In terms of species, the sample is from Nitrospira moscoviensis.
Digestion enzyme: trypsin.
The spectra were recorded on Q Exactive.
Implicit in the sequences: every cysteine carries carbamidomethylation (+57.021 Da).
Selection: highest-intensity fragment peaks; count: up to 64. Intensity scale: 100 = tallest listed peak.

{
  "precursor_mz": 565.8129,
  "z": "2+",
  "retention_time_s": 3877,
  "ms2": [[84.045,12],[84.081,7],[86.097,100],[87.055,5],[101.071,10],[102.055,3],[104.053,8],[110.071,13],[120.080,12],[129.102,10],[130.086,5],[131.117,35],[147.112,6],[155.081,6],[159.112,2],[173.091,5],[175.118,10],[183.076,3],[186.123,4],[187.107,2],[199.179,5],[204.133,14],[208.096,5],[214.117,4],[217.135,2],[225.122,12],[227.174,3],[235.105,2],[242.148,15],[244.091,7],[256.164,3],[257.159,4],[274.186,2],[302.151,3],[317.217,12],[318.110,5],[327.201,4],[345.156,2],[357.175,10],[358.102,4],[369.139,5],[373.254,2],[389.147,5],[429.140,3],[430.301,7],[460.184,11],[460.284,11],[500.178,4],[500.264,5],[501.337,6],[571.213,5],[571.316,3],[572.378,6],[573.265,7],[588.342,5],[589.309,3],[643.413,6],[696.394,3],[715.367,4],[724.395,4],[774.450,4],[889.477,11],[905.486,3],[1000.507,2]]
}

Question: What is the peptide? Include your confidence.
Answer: LQDMAAALLGK [almost certain]

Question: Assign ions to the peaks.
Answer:
84.045,imm(Q-NH3)
84.081,imm(K-NH3)
86.097,imm(L/I)
101.071,imm(Q)
104.053,imm(M)
129.102,y1-H2O+
130.086,y1-NH3+
147.112,y1+
186.123,y2-H2O+
187.107,y2-NH3+
199.179,internal LL-CO
204.133,y2+
214.117,internal AAA
225.122,b2-NH3+
227.174,internal LL
242.148,b2+
244.091,internal QD
256.164,internal AAL
317.217,y3+
318.110,internal DMA
327.201,internal AAAL
345.156,internal MAAA
357.175,b3+
389.147,internal DMAA
430.301,y4+
500.264,y10-H2O++
501.337,y5+
572.378,y6+
643.413,y7+
774.450,y8+
889.477,y9+
1000.507,y10-NH3+

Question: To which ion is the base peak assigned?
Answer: m/z 86.097 is identified as imm(L/I), representing the immonium ion of leucine or isoleucine.

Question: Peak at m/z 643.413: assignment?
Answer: You are looking at y7+ at m/z 643.413, which corresponds to the last 7 residues (AAALLGK), charge 1+.

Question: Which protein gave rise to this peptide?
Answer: L-allo-threonine aldolase (ltaA, A0A0K2GAZ3), residues 39 to 49.

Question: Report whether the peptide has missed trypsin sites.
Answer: None.